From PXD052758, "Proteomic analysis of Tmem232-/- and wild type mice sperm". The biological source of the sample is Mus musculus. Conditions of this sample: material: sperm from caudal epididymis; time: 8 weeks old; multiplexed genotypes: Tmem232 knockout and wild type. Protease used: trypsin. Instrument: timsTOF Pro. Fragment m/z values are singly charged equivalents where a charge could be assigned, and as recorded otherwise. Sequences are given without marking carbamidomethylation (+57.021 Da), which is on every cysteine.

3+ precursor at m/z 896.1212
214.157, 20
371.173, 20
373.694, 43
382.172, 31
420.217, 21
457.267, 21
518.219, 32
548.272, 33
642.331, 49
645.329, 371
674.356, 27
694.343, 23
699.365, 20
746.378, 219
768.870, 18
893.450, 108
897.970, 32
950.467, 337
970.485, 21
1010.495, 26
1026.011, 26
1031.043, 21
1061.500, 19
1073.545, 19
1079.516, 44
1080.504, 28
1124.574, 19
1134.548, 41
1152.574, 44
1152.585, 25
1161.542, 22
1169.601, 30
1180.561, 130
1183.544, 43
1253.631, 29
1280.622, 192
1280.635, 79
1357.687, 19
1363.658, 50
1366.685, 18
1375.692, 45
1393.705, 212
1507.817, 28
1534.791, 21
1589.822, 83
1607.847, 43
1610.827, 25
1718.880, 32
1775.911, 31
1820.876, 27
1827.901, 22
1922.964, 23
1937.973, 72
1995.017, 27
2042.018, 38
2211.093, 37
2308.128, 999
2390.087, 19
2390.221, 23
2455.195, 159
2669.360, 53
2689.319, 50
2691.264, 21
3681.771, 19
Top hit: EIEIAHVCTVQILTEGFTPGAGSTR
Estimated confidence: 0.90
Molecular formula: C116H188N32O39S | Monoisotopic mass: 2685.3432 Da | Precursor mass error: -0.5 ppm | Matched intensity: 46% | Backbone bonds with an ion: 11 of 24 | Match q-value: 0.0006 | Source protein: Zinc finger FYVE domain-containing protein 21 (Zfyve21, Q8VCM3) | Species: Mus musculus | Precursor neutral mass: 2685.342 Da
Marked peaks: y8(2+) 373.694; y4 420.217; int(ILTE) 457.267; y6 548.272; y7 645.329; y8 746.378; y9 893.450; y10 950.467; y11-H2O 1061.500; y11 1079.516; a10 1124.574; b10-H2O 1134.548; b10 1152.574; y12 1180.561; b11 1280.635; b12-H2O 1375.692; b12 1393.705; y15 1534.791; b14-H2O 1589.822; b14 1607.847; b15-H2O 1718.880; b16-H2O 1775.911; b17-H2O 1922.964; b18 2042.018